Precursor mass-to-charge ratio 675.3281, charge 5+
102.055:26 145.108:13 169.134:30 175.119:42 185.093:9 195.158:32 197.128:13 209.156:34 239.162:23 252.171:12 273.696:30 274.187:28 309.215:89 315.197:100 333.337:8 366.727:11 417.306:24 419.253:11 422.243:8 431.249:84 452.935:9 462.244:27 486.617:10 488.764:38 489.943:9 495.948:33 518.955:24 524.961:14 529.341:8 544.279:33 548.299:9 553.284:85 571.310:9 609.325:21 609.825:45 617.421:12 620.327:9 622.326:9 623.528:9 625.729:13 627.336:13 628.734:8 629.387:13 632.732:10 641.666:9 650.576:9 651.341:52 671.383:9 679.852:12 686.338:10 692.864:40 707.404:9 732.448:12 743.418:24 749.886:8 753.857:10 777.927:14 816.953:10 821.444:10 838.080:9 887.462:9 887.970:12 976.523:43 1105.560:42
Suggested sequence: [iTRAQ4plex]-K[iTRAQ4plex]PDGVK[iTRAQ4plex]ES[Phospho]TESSNTT[Phospho]IEDEDVK[iTRAQ4plex]AR as its M+1 isotope (0.15); [iTRAQ4plex]-K[iTRAQ4plex]PDGVK[iTRAQ4plex]ES[Phospho]TES[Phospho]SNTTIEDEDVK[iTRAQ4plex]AR as its M+1 isotope (0.15); [iTRAQ4plex]-K[iTRAQ4plex]PDGVK[iTRAQ4plex]ES[Phospho]TESS[Phospho]NTTIEDEDVK[iTRAQ4plex]AR as its M+1 isotope (0.15); [iTRAQ4plex]-K[iTRAQ4plex]PDGVK[iTRAQ4plex]ES[Phospho]TESSNT[Phospho]TIEDEDVK[iTRAQ4plex]AR as its M+1 isotope (0.10); something unlisted (0.45)
Neutral mass: 3371.604 Da (M+1 peak)
Ions assigned, taking the likeliest candidate: 315.197 = b3++, 309.215 = y4++, 553.284 = y8++, 431.249 = y6++, 651.341 = y10-H3PO4++, 609.825 = y9++, 976.523 = y7, 175.119 = y1, 1105.560 = y8, 488.764 = y7++, 209.156 = b1++, 544.279 = y8-H2O++, 102.055 = imm E, 743.418 = b10-H3PO4++, 417.306 = b1, 629.387 = b3, 145.108 = tag ion, 617.421 = y4, 887.970 = b13-H3PO4++ isotope, 732.448 = y5, 366.727 = y5++, 887.462 = b13-H3PO4++, 422.243 = y6-H2O++, 529.341 = b6++

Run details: Source species: Mus musculus. Urea/thiourea lysis, reduction/alkylation, trypsin digestion, 4-plex iTRAQ labelling, phosphopeptide enrichment into single, multi and non-phosphorylated pools, offline HILIC fractionation (10 fractions), DDA on Q Exactive Plus. Recorded for this sample: material: primary astrocytes; extract: singly phosphorylated peptides; fraction: 2. Enzyme: trypsin.